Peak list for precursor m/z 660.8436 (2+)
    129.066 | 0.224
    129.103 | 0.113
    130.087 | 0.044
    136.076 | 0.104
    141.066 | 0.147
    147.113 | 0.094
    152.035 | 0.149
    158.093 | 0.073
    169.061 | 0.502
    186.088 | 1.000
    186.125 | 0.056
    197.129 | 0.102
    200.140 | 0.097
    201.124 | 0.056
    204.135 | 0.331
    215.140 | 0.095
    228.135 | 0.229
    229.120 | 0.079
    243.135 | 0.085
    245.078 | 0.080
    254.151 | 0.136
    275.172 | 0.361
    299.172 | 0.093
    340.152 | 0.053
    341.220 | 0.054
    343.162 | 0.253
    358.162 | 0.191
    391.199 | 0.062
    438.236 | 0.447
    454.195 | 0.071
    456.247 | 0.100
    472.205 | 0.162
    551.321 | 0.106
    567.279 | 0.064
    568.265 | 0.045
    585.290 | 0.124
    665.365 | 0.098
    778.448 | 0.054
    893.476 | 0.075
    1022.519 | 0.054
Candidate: GQLEDLNIYAGK, 99%
PTMs: none | Formula: C58H93N15O20 | Mass error: +0.4 ppm | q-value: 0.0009 | Measured neutral mass: 1319.673 Da
Explained peaks: 129.066 = internal AG, 129.103 = y1-H2O, 130.087 = y1-NH3, 136.076 = Imm-Y, 147.113 = y1, 158.093 = a2, 169.061 = b2-NH3, 186.088 = b2, 186.125 = y2-H2O, 200.140 = internal LN-CO, 201.124 = internal DL-CO, 204.135 = y2, 215.140 = internal LE-CO, 228.135 = internal LN, 229.120 = internal DL, 243.135 = internal LE, 245.078 = internal ED, 275.172 = y3, 299.172 = b3, 340.152 = internal LED-H2O, 341.220 = internal LNI, 343.162 = internal DLN, 358.162 = internal LED, 391.199 = internal NIY, 438.236 = y4, 456.247 = internal DLNI, 472.205 = internal EDLN, 551.321 = y5, 665.365 = y6, 778.448 = y7, 893.476 = y8, 1022.519 = y9

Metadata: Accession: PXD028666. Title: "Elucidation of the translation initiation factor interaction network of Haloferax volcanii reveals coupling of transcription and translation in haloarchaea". The sample is from Haloferax volcanii. Conditions of this sample: material: cytoplasmic extract, nickel affinity eluate; extract: His6-tag co-affinity isolation, tryptic digest. The enzyme used for digestion was trypsin. The instrument was LTQ Orbitrap Velos, and the fragmentation method was HCD.